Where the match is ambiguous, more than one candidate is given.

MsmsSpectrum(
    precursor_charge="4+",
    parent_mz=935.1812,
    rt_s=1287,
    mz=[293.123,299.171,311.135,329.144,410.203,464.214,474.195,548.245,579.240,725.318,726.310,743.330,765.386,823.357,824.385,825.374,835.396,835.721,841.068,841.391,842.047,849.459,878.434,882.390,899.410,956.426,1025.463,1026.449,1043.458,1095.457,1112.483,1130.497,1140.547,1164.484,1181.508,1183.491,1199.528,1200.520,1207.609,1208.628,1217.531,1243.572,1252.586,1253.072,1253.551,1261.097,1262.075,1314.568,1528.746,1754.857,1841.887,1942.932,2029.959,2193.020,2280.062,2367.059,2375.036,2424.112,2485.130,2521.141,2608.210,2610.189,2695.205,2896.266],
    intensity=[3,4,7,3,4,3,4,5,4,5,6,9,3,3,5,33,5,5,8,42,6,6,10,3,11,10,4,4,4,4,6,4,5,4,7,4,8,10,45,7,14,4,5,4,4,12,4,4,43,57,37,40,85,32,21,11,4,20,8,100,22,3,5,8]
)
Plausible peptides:
1. QLGQSDNVGGSSSPGSSYSTSPEPSHPSSSPTSSTTKK: secure, 99%
Calculated mass: 3736.6936 Da | Precursor mass error: +0.6 ppm | Explained intensity: 83% | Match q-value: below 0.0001 | From protein: Uncharacterized protein (SMACR_03701, A0A8S8ZWA8) | Residues: 21-58 | Observed mass: 3736.696 Da | Order not fixed by the main ion series: Q1-G3, Q4-N7, P22-E23, P24-H26, P27-S30, P31-K38
Annotation: 299.171 [b3], 329.144 [DNV internal], 410.203 [b4-NH3], 548.245 [PEPSH internal], 579.240 [PGSSYS internal], 725.318 [b7-H2O], 726.310 [b7-NH3], 743.330 [b7], 824.385 [b8-H2O], 825.374 [b8-NH3], 841.068 [y25^3+], 849.459 [y8], 882.390 [b9-NH3], 899.410 [b9], 956.426 [b10], 1025.463 [b11-H2O], 1026.449 [b11-NH3], 1043.458 [b11], 1112.483 [b12-H2O], 1130.497 [b12], 1140.547 [y22^2+], 1199.528 [b13-H2O], 1200.520 [b13-NH3], 1207.609 [y12], 1217.531 [b13], 1252.586 [y25-NH3^2+], 1261.097 [y25^2+], 1314.568 [b14], 1528.746 [y15], 1754.857 [y17], 1841.887 [y18], 1942.932 [y19], 2029.959 [y20], 2193.020 [y21], 2280.062 [y22], 2367.059 [y23], 2424.112 [y24], 2521.141 [y25], 2608.210 [y26], 2695.205 [y27], 2896.266 [y30]

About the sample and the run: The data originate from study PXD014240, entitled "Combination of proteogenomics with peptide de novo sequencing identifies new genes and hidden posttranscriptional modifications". The specimen is from Sordaria macrospora. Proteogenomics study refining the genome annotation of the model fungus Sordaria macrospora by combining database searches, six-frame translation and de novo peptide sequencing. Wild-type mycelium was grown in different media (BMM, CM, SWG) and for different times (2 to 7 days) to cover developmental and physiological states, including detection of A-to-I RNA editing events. Recorded for this sample: strain: R19027 (wild type); genotype: wild type; genome: PRJNA391581; material: mycelium; time: 7 days; medium: BMM liquid medium; method: trypsin digestion, pH 8. The digesting enzyme was trypsin.